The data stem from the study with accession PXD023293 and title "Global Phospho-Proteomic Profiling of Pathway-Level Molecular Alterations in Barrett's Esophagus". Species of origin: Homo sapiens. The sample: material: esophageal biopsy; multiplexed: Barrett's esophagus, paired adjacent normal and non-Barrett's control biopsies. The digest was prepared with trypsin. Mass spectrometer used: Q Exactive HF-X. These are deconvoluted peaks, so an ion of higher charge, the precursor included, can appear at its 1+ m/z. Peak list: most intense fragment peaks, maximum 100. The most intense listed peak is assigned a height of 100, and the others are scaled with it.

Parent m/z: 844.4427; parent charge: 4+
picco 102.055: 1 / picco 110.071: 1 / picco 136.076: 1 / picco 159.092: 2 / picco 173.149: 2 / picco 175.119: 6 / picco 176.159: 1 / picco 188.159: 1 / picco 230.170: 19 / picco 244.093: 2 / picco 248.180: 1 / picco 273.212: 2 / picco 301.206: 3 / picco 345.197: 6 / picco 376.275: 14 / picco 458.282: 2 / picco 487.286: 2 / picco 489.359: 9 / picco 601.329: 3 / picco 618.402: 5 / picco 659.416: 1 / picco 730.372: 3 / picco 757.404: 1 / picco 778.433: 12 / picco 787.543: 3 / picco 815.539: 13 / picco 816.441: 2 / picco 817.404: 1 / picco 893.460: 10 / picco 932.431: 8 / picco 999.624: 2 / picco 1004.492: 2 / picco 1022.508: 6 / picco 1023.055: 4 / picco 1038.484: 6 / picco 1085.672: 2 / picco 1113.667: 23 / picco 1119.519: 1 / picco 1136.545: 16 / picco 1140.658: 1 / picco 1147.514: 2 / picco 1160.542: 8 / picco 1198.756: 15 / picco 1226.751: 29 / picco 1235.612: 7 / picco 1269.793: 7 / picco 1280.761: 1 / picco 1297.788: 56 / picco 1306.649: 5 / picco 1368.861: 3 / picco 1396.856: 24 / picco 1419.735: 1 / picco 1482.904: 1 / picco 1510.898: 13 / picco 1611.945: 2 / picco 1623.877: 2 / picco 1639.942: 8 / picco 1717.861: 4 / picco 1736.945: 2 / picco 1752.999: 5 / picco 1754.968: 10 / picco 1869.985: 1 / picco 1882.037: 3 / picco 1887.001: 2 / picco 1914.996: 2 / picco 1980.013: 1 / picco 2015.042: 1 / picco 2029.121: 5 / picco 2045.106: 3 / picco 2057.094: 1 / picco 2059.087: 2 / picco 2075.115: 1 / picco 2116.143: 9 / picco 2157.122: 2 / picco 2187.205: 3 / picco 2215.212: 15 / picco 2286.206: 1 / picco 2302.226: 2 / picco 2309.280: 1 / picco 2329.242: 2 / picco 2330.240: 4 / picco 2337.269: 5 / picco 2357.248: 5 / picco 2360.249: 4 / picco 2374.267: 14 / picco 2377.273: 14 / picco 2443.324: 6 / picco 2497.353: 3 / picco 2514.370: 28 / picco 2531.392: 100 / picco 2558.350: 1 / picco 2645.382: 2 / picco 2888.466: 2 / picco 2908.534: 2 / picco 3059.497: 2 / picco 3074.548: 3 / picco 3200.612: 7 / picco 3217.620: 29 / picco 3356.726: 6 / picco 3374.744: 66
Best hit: (tmt)-AWNESDLDVAYEK(tmt)K(tmt)PSQTASYER
Est. probability: 99%
Modified residues: a TMT 6/10/11-plex tag on the N-terminus, a TMT 6/10/11-plex tag on K13 and a TMT 6/10/11-plex tag on K14
Formula: C141[13C]12H235N34[15N]3O48
Theoretical neutral mass: 3373.7399 Da
Precursor mass error: +0.5 ppm
Share of listed intensity explained: 27%
Cleavages seen: 16 of 22
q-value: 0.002
Source protein: RelA-associated inhibitor (PPP1R13L, Q8WUF5)
Fragment ions: 102.055 [imm(E)] | 136.076 [imm(Y)] | 159.092 [imm(W)] | 175.119 [y1] | 230.170 [tag ion] | 273.212 [a1] | 301.206 [b1] | 487.286 [b2] | 601.329 [b3] | 730.372 [b4] | 817.404 [b5] | 932.431 [b6] | 1023.055 [y13^2] | 1038.484 [y9] | 1160.542 [b8] | 1752.999 [y11] | 1882.037 [y12] | 1980.013 [b13] | 2045.106 [y13] | 2116.143 [y14] | 2215.212 [y15] | 2309.280 [a14] | 2330.240 [y16] | 2337.269 [b14] | 2443.324 [y17] | 2558.350 [y18] | 2645.382 [y19] | 2888.466 [y21] | 2908.534 [b20] | 3074.548 [y22] | 3200.612 [b22] | 3374.744 [precursor]